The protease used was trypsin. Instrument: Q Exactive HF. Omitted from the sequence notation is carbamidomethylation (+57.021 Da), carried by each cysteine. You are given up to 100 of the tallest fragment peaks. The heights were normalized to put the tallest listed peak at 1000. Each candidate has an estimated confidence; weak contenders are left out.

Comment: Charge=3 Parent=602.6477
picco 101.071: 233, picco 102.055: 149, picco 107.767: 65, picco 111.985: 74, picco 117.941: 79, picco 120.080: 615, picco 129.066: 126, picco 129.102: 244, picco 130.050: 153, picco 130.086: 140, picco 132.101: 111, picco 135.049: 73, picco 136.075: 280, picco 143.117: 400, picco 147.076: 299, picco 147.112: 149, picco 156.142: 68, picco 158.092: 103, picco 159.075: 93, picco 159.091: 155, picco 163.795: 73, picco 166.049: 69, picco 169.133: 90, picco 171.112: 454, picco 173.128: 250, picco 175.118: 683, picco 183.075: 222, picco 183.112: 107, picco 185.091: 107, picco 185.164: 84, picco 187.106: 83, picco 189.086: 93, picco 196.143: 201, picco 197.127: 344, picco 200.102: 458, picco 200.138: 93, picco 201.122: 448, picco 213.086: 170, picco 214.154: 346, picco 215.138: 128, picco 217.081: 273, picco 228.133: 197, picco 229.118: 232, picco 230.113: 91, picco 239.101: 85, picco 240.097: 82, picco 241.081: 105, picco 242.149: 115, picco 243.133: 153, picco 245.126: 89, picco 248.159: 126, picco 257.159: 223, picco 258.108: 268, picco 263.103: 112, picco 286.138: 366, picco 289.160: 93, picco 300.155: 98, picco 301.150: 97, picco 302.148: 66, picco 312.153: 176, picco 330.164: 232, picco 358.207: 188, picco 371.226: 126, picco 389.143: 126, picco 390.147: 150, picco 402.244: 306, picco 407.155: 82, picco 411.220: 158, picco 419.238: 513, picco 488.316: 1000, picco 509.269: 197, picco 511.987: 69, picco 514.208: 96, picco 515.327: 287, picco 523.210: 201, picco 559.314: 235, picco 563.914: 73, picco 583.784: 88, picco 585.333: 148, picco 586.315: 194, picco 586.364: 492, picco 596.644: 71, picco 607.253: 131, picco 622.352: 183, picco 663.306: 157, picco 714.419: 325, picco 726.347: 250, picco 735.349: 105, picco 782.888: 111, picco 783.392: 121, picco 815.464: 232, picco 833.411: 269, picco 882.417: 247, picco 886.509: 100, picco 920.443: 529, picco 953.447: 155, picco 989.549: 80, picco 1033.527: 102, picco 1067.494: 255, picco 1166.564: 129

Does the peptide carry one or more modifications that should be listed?
No, none to report.

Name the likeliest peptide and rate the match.
QILGDIVNAFKDDETK
Chance of being right: 99%

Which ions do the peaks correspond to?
{"101.071": "a_1", "102.055": "immonium E", "120.080": "immonium F", "129.102": "y_1-H2O", "130.086": "y_1-NH3", "147.112": "y_1", "214.154": "a_2", "242.149": "b_2", "248.159": "y_2", "509.269": "b_5-H2O", "583.784": "y_10++", "596.644": "p-H2O+++", "607.253": "y_5", "622.352": "b_6-H2O", "726.347": "y_13++", "735.349": "y_6", "782.888": "y_14++", "783.392": "y_14++ isotope", "882.417": "y_7", "953.447": "y_8", "1067.494": "y_9", "1166.564": "y_10"}

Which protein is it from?
Myb-like protein X (LOC116293919, A0A6P8HNM3, Actinia tenebrosa), residues 505 to 520.

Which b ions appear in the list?
b2.

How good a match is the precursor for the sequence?
Since the calculated m/z is 602.6475, the error works out to +0.3 ppm.